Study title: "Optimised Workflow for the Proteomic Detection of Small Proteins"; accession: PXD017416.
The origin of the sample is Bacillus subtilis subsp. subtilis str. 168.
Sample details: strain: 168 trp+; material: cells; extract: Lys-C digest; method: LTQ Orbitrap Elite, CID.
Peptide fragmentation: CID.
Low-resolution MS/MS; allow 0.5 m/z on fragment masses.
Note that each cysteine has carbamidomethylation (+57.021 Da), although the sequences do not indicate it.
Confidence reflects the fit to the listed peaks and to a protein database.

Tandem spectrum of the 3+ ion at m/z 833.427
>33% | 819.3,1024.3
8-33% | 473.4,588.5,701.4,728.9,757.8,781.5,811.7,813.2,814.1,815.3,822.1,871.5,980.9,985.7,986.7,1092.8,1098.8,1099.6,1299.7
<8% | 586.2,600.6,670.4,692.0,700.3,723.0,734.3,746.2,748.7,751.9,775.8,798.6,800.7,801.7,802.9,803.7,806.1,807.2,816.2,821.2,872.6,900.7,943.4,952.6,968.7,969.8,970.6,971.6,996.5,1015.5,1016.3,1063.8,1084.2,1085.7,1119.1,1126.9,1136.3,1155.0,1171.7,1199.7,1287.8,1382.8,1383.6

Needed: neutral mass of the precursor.
Neutral mass: 2497.259 Da; formula: (m/z − 1.00728) × 3.

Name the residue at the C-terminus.
Residue: lysine (K).

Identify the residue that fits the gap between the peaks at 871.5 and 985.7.
The interval measures 114.2 and matches asparagine (N), residue mass 114.0.

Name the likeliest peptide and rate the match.
- (+43.01)-LASHSCGTIEAETINGLIDLRGK - fairly high

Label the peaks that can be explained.
473.4  y4
588.5  y5
600.6  y11²⁺
728.9  y20³⁺
757.8  y21³⁺ or b14²⁺
781.5  y22³⁺
871.5  y8
872.6  y8 13C
900.7  y17²⁺
952.6  b9-H2O
968.7  y9-NH3
969.8  y9-NH3 13C
970.6  b9
980.9  y18²⁺
985.7  y9
986.7  y9 13C
1024.3  y19²⁺
1092.8  y20²⁺
1098.8  y10
1136.3  y21²⁺
1171.7  y22²⁺
1199.7  y11
1299.7  b12

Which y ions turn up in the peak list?
y4, y5, y8, y9, y10, y11, y17, y18, y19, y20, y21 and y22.

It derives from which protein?
Uncharacterized protein YvlB (yvlB, O34628), residues 237 to 259.